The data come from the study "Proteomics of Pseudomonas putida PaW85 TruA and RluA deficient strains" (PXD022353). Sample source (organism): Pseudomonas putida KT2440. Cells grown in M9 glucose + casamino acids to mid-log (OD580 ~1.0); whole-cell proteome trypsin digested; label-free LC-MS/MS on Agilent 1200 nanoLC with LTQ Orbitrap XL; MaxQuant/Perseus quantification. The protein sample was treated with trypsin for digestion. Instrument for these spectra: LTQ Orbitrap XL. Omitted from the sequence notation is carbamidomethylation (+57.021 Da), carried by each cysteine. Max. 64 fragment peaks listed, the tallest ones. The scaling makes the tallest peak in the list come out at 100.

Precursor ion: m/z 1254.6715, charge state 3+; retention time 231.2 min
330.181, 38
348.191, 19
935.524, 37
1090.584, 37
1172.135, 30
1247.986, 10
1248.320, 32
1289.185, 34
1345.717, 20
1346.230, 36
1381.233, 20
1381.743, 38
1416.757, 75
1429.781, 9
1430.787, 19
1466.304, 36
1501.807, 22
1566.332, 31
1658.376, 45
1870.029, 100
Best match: VFTVGGAQAVAALAYGTESVPQVDKIVGPGNIYVATAK [90%]
Modifications: none | Calculated monoisotopic mass: 3761.0040 Da | Precursor error: -3.0 ppm | Cleavages seen: 11 of 37 | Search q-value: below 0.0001 | Source protein: Histidinol dehydrogenase (hisD, P59400) | Protein positions: 190-227
What each peak is: 330.18 (b3-H2O); 348.19 (b3); 935.52 (y18++); 1090.58 (y11); 1172.14 (y23++); 1289.19 (y25++); 1345.72 (y26++); 1346.23 (y26++ isotope); 1381.23 (y27++); 1381.74 (y27++ isotope); 1416.76 (y28++); 1466.30 (y29++); 1501.81 (y30++); 1658.38 (y34++); 1870.03 (y18)